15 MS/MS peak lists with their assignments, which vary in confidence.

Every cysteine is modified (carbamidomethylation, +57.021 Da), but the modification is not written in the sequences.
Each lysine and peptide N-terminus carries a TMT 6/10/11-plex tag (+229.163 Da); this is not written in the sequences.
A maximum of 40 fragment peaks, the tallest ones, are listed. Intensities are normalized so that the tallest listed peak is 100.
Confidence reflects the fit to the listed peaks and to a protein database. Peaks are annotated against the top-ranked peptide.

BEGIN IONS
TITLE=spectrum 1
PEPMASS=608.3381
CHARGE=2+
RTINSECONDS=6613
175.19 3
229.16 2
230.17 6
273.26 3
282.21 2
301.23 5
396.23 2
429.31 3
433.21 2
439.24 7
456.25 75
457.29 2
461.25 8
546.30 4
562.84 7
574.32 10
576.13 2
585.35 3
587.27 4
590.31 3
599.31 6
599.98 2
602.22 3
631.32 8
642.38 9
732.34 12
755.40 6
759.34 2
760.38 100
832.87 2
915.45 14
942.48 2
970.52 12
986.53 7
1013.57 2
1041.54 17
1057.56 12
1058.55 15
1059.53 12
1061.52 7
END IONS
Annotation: 175.19 [y1], 456.25 [y4], 585.35 [y5], 642.38 [y6], 755.40 [y7], 915.45 [y8], 301.23 [b1], 461.25 [b2], 574.32 [b3], 631.32 [b4], 760.38 [b5], 970.52 [b7], 1041.54 [b8], 229.16 [y2-NH3], 439.24 [y4-NH3], 273.26 [a1], 433.21 [a2], 546.30 [a3], 732.34 [a5], 942.48 [a7], 599.31 [precursor-H2O++], 457.29 [y4 isotope]
Ranked matches:
- ACLGEPLAR 99%
Cleavages seen: 7 of 8
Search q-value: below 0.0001
Order taken from the database: P6-L7

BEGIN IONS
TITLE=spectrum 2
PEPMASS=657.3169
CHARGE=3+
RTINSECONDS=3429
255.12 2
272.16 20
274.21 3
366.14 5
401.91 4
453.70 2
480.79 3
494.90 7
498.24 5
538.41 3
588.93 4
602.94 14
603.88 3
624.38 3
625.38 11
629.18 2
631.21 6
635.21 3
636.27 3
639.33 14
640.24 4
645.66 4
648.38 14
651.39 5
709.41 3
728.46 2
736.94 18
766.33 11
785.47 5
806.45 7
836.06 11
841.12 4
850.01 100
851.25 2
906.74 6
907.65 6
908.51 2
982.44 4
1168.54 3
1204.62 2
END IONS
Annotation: 272.16 [y2], 498.24 [y4], 709.41 [y6], 766.33 [y7], 982.44 [y9], 1168.54 [y11], 806.45 [y15++], 401.91 [b5++], 494.90 [b7++], 538.41 [b8++], 1204.62 [b9], 602.94 [b9++], 631.21 [b10++], 736.94 [b12++], 850.01 [b14++], 255.12 [y2-NH3], 651.39 [precursor-H2O+++]
Ranked matches:
- ESRAEGESEGPNPEPR 99%
Cleavages seen: 8 of 15
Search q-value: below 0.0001
Organism: Rattus norvegicus
Order taken from the database: S2-E5, G6-E7, P11-N12, P13-E14, P15-R16

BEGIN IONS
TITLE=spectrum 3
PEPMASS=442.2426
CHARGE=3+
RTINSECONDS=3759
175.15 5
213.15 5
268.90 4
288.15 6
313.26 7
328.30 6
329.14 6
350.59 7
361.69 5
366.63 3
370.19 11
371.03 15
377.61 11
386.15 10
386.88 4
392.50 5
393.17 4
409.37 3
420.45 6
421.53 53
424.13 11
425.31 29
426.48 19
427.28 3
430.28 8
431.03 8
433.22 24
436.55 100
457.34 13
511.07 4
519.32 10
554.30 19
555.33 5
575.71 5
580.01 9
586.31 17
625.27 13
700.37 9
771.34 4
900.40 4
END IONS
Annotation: 175.15 [y1], 288.15 [y2], 425.31 [y3], 213.15 [y3++], 554.30 [y4], 625.27 [y5], 313.26 [y5++], 370.19 [y6++], 457.34 [b2], 586.31 [b3], 700.37 [b4], 350.59 [b4++], 771.34 [b5], 386.15 [b5++], 900.40 [b6], 519.32 [b7++], 575.71 [b8++], 436.55 [precursor-H2O+++], 555.33 [y4 isotope]
Ranked matches:
- VQENAEHIR 99%
Cleavages seen: 7 of 8
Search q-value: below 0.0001
Order taken from the database: V1-Q2

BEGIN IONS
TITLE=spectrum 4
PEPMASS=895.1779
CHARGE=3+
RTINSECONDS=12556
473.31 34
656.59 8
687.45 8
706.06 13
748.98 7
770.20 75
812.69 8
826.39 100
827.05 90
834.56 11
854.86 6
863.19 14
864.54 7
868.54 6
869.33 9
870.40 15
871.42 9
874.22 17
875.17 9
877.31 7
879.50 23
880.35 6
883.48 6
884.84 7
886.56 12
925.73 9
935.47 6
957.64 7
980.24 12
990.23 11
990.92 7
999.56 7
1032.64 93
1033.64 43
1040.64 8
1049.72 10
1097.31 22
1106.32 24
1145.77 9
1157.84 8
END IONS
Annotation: 687.45 [y4], 834.56 [y5], 935.47 [y6], 1032.64 [y7], 1145.77 [y8], 870.40 [b6], 656.59 [b10++], 706.06 [b11++], 770.20 [b12++], 826.39 [b13++], 925.73 [b15++], 1049.72 [b17++], 990.23 [b16-H2O++], 1040.64 [b17-H2O++], 473.31 [y2 or b3], 1097.31 [b18-H2O++ or y17-H2O++], 1106.32 [y17++ or b18++], 871.42 [b6 isotope], 1033.64 [y7 isotope]
Ranked matches:
- SVGFHLPSQEVQIPTFTIPK 99%
Cleavages seen: 9 of 19
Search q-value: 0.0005
Organism: Rattus norvegicus
Order taken from the database: S1-L6, P7-E10, I18-K20

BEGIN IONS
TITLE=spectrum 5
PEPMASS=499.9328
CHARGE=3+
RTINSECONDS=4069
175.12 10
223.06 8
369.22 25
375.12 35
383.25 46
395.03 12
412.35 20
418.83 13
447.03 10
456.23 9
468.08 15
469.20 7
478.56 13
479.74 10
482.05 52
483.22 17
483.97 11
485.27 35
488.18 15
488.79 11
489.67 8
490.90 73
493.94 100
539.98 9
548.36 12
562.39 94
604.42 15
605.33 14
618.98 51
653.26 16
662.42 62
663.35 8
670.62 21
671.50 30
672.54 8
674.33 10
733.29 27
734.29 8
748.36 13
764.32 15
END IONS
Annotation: 175.12 [y1], 375.12 [y3], 733.29 [y7], 383.25 [b4++], 418.83 [b5++], 562.39 [b8++], 618.98 [b9++], 456.23 [b2-NH3], 748.36 [b4-NH3], 488.79 [b7-H2O++], 653.26 [b10-H2O++], 662.42 [b10++ or y6], 493.94 [precursor-H2O+++], 734.29 [y7 isotope]
Ranked matches:
- RSYEAGTEISR 99%
Cleavages seen: 5 of 10
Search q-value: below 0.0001
Organism: Rattus norvegicus
Order taken from the database: R1-E4, G6-E8

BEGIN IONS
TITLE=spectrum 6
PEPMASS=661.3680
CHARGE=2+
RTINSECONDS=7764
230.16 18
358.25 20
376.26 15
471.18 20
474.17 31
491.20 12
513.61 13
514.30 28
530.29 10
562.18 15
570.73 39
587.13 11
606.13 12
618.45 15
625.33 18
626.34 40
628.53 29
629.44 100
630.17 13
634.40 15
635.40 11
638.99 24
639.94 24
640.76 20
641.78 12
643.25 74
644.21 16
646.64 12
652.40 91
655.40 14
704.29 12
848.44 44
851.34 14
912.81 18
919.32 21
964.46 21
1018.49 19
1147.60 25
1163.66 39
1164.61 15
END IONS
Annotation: 474.17 [y4], 704.29 [y6], 851.34 [y7], 964.46 [y8], 358.25 [b1], 471.18 [b2], 618.45 [b3], 848.44 [b5], 919.32 [b6], 1018.49 [b7], 1147.60 [b8], 652.40 [precursor-H2O++]
Ranked matches:
- QLFTEAVER 99%
Cleavages seen: 7 of 8
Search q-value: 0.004
Organism: Rattus norvegicus
Order taken from the database: T4-E5

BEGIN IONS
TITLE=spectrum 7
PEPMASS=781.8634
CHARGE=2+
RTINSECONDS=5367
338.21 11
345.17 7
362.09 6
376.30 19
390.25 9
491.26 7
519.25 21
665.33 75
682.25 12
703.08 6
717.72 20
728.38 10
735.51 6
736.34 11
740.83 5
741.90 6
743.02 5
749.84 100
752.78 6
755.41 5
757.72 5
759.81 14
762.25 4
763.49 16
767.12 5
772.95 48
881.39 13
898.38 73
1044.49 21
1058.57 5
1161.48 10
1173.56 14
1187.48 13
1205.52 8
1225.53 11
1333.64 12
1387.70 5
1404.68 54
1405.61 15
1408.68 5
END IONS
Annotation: 376.30 [y1], 665.33 [y3], 881.39 [y5], 1044.49 [y6], 1173.56 [y7], 390.25 [b1], 519.25 [b2], 682.25 [b3], 898.38 [b5], 1058.57 [b6], 1187.48 [b7], 762.25 [y4-H2O], 362.09 [a1], 491.26 [a2], 755.41 [a4], 772.95 [precursor-H2O++]
Ranked matches:
- CEYTDCEK 99%
Cleavages seen: 6 of 7
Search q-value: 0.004
Organism: Rattus norvegicus
Order taken from the database: T4-D5

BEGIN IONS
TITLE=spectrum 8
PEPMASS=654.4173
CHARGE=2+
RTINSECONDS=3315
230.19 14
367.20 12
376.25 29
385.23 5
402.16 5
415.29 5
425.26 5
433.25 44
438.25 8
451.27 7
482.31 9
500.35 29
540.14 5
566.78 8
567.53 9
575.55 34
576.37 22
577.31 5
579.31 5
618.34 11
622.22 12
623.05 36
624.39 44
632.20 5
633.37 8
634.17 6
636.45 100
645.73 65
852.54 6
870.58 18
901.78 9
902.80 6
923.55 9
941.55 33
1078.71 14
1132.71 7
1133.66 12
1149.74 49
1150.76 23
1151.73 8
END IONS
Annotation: 385.23 [y3], 870.58 [y6], 941.55 [y7], 367.20 [b1], 438.25 [b2], 852.54 [b4], 923.55 [b5], 1133.66 [b7], 567.53 [b7++], 645.73 [precursor-H2O++]
Ranked matches:
- HAGKAPLR 98%
Cleavages seen: 5 of 7
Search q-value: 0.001
Organism: Rattus norvegicus
Order taken from the database: G3-K4, P6-L7

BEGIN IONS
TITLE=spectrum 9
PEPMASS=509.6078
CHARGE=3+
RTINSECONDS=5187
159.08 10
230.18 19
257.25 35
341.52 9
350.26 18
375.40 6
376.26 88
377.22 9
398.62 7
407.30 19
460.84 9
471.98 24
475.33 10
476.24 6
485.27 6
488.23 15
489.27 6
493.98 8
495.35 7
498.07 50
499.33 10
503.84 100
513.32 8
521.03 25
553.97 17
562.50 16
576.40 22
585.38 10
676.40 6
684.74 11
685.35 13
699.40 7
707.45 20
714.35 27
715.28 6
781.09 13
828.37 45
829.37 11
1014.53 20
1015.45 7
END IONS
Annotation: 376.26 [y1], 513.32 [y2], 257.25 [y2++], 699.40 [y3], 350.26 [y3++], 407.30 [y4++], 471.98 [y5++], 488.23 [b3], 585.38 [b4], 714.35 [b5], 828.37 [b6], 1014.53 [b7], 576.40 [b8++], 495.35 [y2-H2O], 503.84 [precursor-H2O+++], 159.08 [imm W], 377.22 [y1 isotope], 489.27 [b3 isotope], 715.28 [b5 isotope], 829.37 [b6 isotope], 1015.45 [b7 isotope]
Ranked matches:
- SNGPENWHK 99%
Cleavages seen: 6 of 8
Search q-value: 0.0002
Organism: Rattus norvegicus
Order taken from the database: S1-G3

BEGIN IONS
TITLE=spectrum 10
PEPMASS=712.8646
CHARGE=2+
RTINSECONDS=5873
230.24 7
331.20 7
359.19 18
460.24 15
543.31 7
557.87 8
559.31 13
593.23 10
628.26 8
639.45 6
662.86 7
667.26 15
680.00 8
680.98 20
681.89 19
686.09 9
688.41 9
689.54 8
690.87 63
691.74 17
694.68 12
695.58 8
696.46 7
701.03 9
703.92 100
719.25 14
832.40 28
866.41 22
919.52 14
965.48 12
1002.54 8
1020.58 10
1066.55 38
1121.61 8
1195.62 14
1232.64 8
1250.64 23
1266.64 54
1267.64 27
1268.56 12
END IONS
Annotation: 593.23 [y5], 866.41 [y7], 965.48 [y8], 1066.55 [y9], 359.19 [b1], 460.24 [b2], 559.31 [b3], 719.25 [b4], 832.40 [b5], 919.52 [b6], 1020.58 [b7], 1121.61 [b8], 1250.64 [b9], 688.41 [y6-H2O], 1002.54 [b7-H2O], 1232.64 [b9-H2O], 331.20 [a1], 703.92 [precursor-H2O++]
Ranked matches:
- ETVCISTTER 99%
Cleavages seen: 9 of 9
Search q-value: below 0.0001
Organism: Rattus norvegicus
Order taken from the database: none

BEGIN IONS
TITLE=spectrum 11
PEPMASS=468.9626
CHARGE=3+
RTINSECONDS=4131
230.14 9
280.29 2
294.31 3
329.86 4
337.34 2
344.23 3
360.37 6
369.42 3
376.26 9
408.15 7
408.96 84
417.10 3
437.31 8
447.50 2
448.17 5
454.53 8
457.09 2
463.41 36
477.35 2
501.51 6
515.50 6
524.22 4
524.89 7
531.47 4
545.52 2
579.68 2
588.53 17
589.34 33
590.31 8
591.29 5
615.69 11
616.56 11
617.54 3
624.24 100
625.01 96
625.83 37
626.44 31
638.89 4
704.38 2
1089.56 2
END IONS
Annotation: 376.26 [y1], 588.53 [y3], 408.15 [y6++], 501.51 [y8++], 515.50 [b9++]
Ranked matches:
- SSVSLGGIVK 40%
- NLSRSLQK isolated at M+1 20%
The evidence is split between these peptides.

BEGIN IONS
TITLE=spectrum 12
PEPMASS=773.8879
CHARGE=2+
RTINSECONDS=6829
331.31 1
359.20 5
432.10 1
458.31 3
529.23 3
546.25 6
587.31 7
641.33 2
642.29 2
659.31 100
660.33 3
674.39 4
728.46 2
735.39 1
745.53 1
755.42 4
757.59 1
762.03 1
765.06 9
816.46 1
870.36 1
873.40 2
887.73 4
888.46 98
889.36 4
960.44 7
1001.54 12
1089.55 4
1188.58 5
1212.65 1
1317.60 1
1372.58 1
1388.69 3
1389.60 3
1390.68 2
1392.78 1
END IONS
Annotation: 546.25 [y4], 659.31 [y5], 960.44 [y8], 1089.55 [y9], 1188.58 [y10], 359.20 [b1], 458.31 [b2], 587.31 [b3], 674.39 [b4], 888.46 [b6], 1001.54 [b7], 1212.65 [b9], 529.23 [y4-NH3], 642.29 [y5-NH3], 755.42 [b5-H2O], 765.06 [precursor-H2O++], 660.33 [y5 isotope], 889.36 [b6 isotope]
Ranked matches:
- EVESVDLPNCR 99%
Cleavages seen: 7 of 10
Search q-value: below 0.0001
Organism: Rattus norvegicus
Order taken from the database: V5-D6, P8-N9, C10-R11

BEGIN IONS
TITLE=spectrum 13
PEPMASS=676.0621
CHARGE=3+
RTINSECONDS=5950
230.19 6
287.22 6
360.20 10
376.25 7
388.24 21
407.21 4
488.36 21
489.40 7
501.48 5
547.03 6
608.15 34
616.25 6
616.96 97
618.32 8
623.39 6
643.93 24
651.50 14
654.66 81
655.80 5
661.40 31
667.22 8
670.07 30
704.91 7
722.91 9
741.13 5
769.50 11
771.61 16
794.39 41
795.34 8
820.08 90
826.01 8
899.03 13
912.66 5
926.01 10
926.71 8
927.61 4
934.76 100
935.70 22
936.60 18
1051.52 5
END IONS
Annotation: 376.25 [y1], 618.32 [y3], 488.36 [y4++], 616.96 [y6++], 722.91 [y8++], 771.61 [y9++], 820.08 [y10++], 547.03 [y10+++], 287.22 [b1], 388.24 [b2], 794.39 [b6], 1051.52 [b8], 704.91 [b9++], 769.50 [b10++], 826.01 [b11++], 661.40 [b5-H2O], 360.20 [a2], 651.50 [a5], 670.07 [precursor-H2O+++], 795.34 [b6 isotope]
Ranked matches:
- GTPPPDQEKELK 99%
Cleavages seen: 9 of 11
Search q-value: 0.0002
Organism: Rattus norvegicus
Order taken from the database: P5-D6, Q7-E8

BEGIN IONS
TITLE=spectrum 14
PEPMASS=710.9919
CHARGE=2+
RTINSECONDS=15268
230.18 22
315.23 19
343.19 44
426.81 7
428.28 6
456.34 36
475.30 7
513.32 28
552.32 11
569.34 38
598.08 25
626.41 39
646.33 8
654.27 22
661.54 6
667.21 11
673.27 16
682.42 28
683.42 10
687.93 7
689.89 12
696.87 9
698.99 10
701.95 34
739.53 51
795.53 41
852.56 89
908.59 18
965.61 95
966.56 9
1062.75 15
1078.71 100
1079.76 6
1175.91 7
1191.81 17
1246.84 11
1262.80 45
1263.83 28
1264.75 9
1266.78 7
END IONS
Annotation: 569.34 [y5], 682.42 [y6], 795.53 [y7], 908.59 [y8], 965.61 [y9], 1078.71 [y10], 343.19 [b1], 456.34 [b2], 513.32 [b3], 626.41 [b4], 739.53 [b5], 852.56 [b6], 1062.75 [b8], 1175.91 [b9], 1246.84 [b10], 552.32 [y5-NH3], 315.23 [a1], 428.28 [a2], 701.95 [precursor-H2O++], 683.42 [y6 isotope], 966.56 [y9 isotope], 1079.76 [y10 isotope]
Ranked matches:
- LLGLLLPLLAR 99%
Cleavages seen: 9 of 10
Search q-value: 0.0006
Organism: Rattus norvegicus
Order taken from the database: P7-L8

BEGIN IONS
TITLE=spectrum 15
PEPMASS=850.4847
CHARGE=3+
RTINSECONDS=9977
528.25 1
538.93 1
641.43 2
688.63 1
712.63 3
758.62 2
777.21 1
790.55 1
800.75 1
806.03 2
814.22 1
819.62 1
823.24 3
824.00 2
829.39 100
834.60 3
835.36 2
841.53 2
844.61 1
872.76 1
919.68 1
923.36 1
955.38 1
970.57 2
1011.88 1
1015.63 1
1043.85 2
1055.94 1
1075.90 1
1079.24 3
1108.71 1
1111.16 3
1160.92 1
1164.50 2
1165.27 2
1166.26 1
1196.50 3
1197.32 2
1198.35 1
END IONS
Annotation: 834.60 [y3], 1111.16 [y17++], 712.63 [b6]
Ranked matches:
- VAGALAEEGM[Oxidation]GLEEITKK 90%
Cleavages seen: 3 of 17
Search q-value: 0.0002
Organism: Rattus norvegicus
Order taken from the database: A2-A6, E7-I15, T16-K18

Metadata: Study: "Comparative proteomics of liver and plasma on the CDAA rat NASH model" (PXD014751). Species of origin: Rattus norvegicus. Conditions of this sample: strain: Han Wistar (RjHan:WI); time: 12 weeks on diet; diet: CDAA and CSAA animals mixed in one TMT plex. Protein digestion was performed with trypsin. MS2 spectra: CID, acquired on Orbitrap Fusion Lumos. Fragment tolerance: 0.5 m/z.